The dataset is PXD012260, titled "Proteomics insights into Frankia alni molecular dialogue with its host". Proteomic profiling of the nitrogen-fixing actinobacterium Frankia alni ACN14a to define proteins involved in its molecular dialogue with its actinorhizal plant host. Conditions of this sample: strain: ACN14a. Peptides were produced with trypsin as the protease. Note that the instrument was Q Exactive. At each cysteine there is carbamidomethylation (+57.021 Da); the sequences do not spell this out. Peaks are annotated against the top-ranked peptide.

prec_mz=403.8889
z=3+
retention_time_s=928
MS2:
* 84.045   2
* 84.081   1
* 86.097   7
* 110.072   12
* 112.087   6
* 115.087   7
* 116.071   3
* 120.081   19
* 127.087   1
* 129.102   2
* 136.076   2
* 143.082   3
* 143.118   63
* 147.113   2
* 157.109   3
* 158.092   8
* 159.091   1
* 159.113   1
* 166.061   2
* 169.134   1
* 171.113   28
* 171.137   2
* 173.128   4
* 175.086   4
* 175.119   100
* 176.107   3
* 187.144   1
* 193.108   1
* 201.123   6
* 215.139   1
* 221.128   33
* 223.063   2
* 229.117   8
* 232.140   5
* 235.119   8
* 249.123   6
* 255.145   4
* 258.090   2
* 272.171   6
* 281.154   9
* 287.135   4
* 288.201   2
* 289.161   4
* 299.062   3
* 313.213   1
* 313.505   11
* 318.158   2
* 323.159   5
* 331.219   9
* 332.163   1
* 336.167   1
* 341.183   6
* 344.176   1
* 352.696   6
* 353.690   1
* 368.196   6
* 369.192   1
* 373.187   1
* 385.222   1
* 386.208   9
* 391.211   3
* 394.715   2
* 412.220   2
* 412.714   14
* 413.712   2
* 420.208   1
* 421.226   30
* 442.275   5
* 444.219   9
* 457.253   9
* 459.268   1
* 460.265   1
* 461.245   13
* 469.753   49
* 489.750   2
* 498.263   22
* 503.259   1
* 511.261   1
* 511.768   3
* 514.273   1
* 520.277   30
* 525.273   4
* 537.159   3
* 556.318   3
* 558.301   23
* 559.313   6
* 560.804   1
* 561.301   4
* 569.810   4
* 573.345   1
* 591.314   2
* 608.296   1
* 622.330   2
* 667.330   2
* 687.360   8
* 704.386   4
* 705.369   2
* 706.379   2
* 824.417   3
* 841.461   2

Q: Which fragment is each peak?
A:
84.045,imm. E-H2O
86.097,imm. L/I
110.072,imm. H
112.087,imm. R-NH3
143.118,a2
157.109,y1-H2O
158.092,y1-NH3
171.113,b2
173.128,VT-CO internal
175.119,y1
201.123,VT internal
235.119,PH internal
313.505,y7^3
318.158,TPH-H2O internal
331.219,y2
336.167,TPH internal
352.696,y5^2
412.220,y6-H2O^2
412.714,y6-NH3^2
421.226,y6^2
460.265,y3
461.245,y7-NH3^2
469.753,y7^2
511.768,y8-NH3^2
520.277,y8^2
556.318,y4-NH3
560.804,y9-H2O^2
561.301,y9-NH3^2
569.810,y9^2
573.345,y4
687.360,y5-NH3
704.386,y5
824.417,y6-NH3

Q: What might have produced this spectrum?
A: AVTPHMIERR [0.99]